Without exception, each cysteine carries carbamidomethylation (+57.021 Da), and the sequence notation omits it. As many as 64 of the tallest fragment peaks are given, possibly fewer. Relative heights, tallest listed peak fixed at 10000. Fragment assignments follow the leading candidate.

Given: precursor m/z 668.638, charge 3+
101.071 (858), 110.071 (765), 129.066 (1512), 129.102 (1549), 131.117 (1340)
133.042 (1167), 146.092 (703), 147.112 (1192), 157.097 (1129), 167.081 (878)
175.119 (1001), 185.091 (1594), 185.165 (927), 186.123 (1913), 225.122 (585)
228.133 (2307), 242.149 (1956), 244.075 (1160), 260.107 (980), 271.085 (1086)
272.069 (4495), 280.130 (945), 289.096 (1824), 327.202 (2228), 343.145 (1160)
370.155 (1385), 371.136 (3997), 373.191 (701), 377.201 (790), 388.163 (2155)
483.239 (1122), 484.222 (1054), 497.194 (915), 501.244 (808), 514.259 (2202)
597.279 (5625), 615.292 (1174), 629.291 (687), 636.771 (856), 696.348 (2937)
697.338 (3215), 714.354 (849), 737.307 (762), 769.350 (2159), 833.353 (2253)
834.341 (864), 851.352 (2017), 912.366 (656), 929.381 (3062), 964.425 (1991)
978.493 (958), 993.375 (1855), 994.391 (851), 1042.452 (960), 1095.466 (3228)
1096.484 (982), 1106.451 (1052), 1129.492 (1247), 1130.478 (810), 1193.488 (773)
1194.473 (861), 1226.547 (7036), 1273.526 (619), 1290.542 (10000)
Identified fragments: 101.071 = a1+, 110.071 = Imm-H, 129.102 = y1-H2O+, 133.042 = Imm-C(cam), 147.112 = y1+, 157.097 = internal PS-CO, 167.081 = internal PS-H2O, 185.091 = internal PS, 228.133 = internal IN, 260.107 = internal CV, 271.085 = b2-H2O+, 272.069 = b2-NH3+, 289.096 = b2+, 327.202 = internal VIN, 370.155 = b3-H2O+, 371.136 = b3-NH3+, 373.191 = internal CVI, 377.201 = y3+, 388.163 = b3+, 483.239 = b4-H2O+, 484.222 = b4-NH3+, 497.194 = y8++, 501.244 = b4+, 514.259 = y4+, 597.279 = b5-H2O+, 615.292 = b5+, 629.291 = y5+, 636.771 = y11-H2O++, 696.348 = b6-H2O+, 697.338 = b6-NH3+, 714.354 = b6+, 833.353 = y7+, 929.381 = y8-CH4SO+, 993.375 = y8+, 1042.452 = y9-CH4SO+, 1106.451 = y9+, 1129.492 = y10-CH4SO+, 1193.488 = y10+, 1226.547 = y11-CH4SO+, 1273.526 = y11-NH3+, 1290.542 = y11+
Proposed sequence: QCVINVPSLCGM(ox)DHTEK, very strong, 99%
Modifications: oxidation on M12
Calculated mass: 2002.8911 Da
Explained intensity: 74%
Bonds covered: 13 of 16
Neutral mass: 2002.892 Da

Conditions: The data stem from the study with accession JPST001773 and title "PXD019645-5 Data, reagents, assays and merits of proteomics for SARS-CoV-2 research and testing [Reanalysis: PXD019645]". The enzyme used for digestion was trypsin. Source instrument: Orbitrap Fusion Lumos.